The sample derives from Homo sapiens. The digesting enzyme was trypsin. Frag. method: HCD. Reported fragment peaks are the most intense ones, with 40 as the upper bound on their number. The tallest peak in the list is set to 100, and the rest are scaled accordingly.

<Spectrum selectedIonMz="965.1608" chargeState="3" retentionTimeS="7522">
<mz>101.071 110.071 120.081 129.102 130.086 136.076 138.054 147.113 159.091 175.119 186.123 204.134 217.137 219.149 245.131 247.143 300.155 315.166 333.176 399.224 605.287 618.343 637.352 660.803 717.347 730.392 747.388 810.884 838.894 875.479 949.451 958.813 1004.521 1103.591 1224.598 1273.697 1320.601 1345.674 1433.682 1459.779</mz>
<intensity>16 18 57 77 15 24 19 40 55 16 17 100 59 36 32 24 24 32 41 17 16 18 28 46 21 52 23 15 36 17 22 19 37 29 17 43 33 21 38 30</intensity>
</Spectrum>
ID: VFSIC(cam)RGEGEGQIWGLVEKETAIEGK with an M+1 precursor, 0.90
Explained intensity: 81%; Cleavages seen: 14 of 25; Species: Homo sapiens; Residues the ladder does not order: V1-F2, S3-E8, G9-Q12, T21-I23
Peaks accounted for: y1 = 147.113, y2 = 204.134, y3 = 333.176, y6 = 618.343, y7 = 747.388, y8 = 875.479, y9 = 1004.521, y10 = 1103.591, y12 = 1273.697, y12++ = 637.352, y13 = 1459.779, y13++ = 730.392, b2 = 247.143, b8 = 949.451, b12 = 1320.601, b12++ = 660.803, b13 = 1433.682, b13++ = 717.347, b15++ = 838.894, y1-H2O = 129.102, y1-NH3 = 130.086, y2-H2O = 186.123, y3-H2O = 315.166, a2 = 219.149, prec-H2O+++ = 958.813, int. IEG = 300.155, int. GLVE = 399.224, Imm-Q = 101.071, Imm-F = 120.081, Imm-W = 159.091